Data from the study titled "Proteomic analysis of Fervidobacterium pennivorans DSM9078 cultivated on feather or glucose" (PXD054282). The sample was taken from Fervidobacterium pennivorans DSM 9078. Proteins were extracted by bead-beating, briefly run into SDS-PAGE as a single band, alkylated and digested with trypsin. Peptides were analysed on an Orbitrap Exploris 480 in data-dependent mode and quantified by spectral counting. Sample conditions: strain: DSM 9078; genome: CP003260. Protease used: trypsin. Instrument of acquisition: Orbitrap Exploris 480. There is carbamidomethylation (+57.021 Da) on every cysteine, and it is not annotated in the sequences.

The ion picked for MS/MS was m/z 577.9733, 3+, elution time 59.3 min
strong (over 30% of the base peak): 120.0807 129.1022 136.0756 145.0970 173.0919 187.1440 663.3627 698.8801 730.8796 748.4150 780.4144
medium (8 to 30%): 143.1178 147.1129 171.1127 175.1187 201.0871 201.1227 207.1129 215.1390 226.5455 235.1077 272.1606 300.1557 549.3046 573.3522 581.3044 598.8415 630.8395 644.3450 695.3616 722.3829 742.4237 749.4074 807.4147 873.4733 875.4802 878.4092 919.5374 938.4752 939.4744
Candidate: TAVAEVLM(ox)VNDEIRR (99%)
Modifications: oxidation on M8
Explained intensity: 56%
Bonds covered: 7 of 14
Observed mass: 1730.898 Da
Order not fixed by the main ion series: T1-A2, L7-D11, E12-R14
Assigned peaks:
145.0970: a(2)
173.0919: b(2)
175.1187: y(1)
272.1606: b(3)
300.1557: internal VAE
549.3046: y(9)-CH4SO(2+)
573.3522: y(4)
581.3044: y(9)(2+)
598.8415: y(10)-CH4SO(2+)
630.8395: y(10)(2+)
663.3627: y(11)-CH4SO(2+)
695.3616: y(11)(2+)
698.8801: y(12)-CH4SO(2+)
730.8796: y(12)(2+)
748.4150: y(13)-CH4SO(2+)
780.4144: y(13)(2+)
807.4147: y(14)-NH3(2+)